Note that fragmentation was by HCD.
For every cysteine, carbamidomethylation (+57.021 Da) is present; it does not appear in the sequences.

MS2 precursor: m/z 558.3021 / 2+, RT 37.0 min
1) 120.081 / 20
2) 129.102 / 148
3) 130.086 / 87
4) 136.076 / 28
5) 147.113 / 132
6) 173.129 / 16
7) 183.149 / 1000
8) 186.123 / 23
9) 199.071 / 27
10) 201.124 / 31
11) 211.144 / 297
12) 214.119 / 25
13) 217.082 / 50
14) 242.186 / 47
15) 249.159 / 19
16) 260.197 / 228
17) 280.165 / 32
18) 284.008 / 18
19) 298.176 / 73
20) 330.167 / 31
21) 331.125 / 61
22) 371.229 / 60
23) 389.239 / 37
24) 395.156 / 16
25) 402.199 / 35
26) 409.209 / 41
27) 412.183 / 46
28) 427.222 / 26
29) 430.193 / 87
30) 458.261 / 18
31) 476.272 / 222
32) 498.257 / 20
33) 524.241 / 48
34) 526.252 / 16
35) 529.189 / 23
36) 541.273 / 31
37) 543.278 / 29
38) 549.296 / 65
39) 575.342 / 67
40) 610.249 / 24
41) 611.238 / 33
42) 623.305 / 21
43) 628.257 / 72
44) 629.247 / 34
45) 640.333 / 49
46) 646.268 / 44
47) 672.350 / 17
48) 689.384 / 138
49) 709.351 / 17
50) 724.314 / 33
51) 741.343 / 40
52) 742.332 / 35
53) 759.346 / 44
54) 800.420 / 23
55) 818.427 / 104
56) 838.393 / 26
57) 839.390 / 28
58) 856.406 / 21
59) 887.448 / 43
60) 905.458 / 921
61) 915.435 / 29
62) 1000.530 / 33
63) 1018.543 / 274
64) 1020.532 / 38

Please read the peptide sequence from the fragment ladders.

Converting the precursor at m/z 558.3021 (2+) to neutral mass gives 1114.590 Da.

y ions, from the C-terminus, starting at water plus a proton (19.018):
y1 147.113: +128.095 = K
y2 260.197: +113.084 = L/I
y3 389.239: +129.042 = E
y4 476.272: +87.033 = S
y5 575.342: +99.070 = V
y6 689.384: +114.042 = N
y7 818.427: +129.043 = E
y8 905.458: +87.031 = S
y9 1018.543: +113.085 = L/I
The gap from the last y ion to the whole peptide (MH+) is 97.05, which corresponds to P

Stepping through the b ions from the N-terminus, beginning from a proton (1.007):
b2 211.144: +210.137 = a gap that could be L/I + P
b3 298.176: +87.032 = S
b4 427.222: +129.046 = E
b6 640.333: +213.111 = a gap that could be G + R, or N + V
b8 856.406: +216.073 = a gap that could be D + T, or E + S
MH+ minus water minus the last b ion: 241.18 = a gap that could be K + L/I

Matched to PLSENVSELK, 1114.587 Da calc. The ladders do not distinguish L from I.

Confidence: 99%
Fragment assignments: 129.102 = y1-H2O, 130.086 = y1-NH3, 147.113 = y1, 173.129 = internal-LS-CO, 183.149 = a2, 186.123 = internal-NV-CO, 199.071 = internal-SE-H2O, 201.124 = internal-LS, 211.144 = b2, 214.119 = internal-NV, 217.082 = internal-SE, 242.186 = y2-H2O, 260.197 = y2, 280.165 = b3-H2O, 298.176 = b3, 330.167 = internal-LSE, 331.125 = internal-SEN, 371.229 = y3-H2O, 389.239 = y3, 409.209 = b4-H2O, 427.222 = b4, 430.193 = internal-SENV, 458.261 = y4-H2O, 476.272 = y4, 524.241 = b5-NH3, 549.296 = parent-H2O++, 575.342 = y5, 623.305 = b6-NH3, 640.333 = b6, 689.384 = y6, 709.351 = b7-H2O, 800.420 = y7-H2O, 818.427 = y7, 838.393 = b8-H2O, 839.390 = b8-H2O isotope, 856.406 = b8, 887.448 = y8-H2O, 905.458 = y8, 1000.530 = y9-H2O, 1018.543 = y9